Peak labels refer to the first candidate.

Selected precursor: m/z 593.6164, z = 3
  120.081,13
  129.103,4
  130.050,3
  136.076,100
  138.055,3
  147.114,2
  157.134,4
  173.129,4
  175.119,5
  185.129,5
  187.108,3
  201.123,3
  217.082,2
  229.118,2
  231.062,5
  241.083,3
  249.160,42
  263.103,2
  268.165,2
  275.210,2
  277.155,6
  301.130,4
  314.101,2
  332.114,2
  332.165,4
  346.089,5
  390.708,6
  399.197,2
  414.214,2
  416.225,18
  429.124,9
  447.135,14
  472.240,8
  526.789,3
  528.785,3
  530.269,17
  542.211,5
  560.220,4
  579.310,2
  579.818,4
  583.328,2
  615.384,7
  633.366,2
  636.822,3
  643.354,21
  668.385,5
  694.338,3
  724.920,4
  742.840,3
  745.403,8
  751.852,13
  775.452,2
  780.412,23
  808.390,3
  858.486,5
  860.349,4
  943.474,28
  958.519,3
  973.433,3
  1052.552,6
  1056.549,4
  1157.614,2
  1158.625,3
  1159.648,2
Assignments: [(175.12, "y(1)"), (416.23, "y(4)"), (530.27, "y(5)"), (643.35, "y(6)"), (780.41, "y(7)"), (390.71, "y(7)(2+)"), (943.47, "y(8)"), (472.24, "y(8)(2+)"), (1056.55, "y(9)"), (528.79, "y(9)(2+)"), (1157.61, "y(10)"), (579.31, "y(10)(2+)"), (636.82, "y(11)(2+)"), (694.34, "y(12)(2+)"), (751.85, "y(13)(2+)"), (808.39, "y(14)(2+)"), (277.16, "b(2)"), (399.20, "y(4)-NH3"), (742.84, "y(13)-H2O(2+)"), (249.16, "a(2)"), (201.12, "int. LD-CO"), (217.08, "int. N[Deamidated]T"), (229.12, "int. LD"), (231.06, "int. DD"), (301.13, "int. YH"), (346.09, "int. DDN[Deamidated]"), (414.21, "int. IYH"), (447.14, "int. DDN[Deamidated]T"), (136.08, "imm Y"), (1158.63, "y(10) M+1")]
Assignment: YLDDN[Deamidated]TIYHLNPSGR (confident)
Mods: deamidation on N5; Monoisotopic mass: 1777.8271 Da; Explained intensity: 72%; Bonds covered: 12 of 14; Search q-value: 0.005; Measured neutral mass: 1777.827 Da; Stretches of unproven order: P12-G14

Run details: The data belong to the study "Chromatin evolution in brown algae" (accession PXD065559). Experimental condition: organism: Undaria pinnatifida; medium: Provasoli enriched seawater; extract: acid-extracted histones, in-gel trypsin digest; method: Orbitrap Astral, data-dependent acquisition. Enzymatic digestion was performed using trypsin. Fragmentation method: HCD.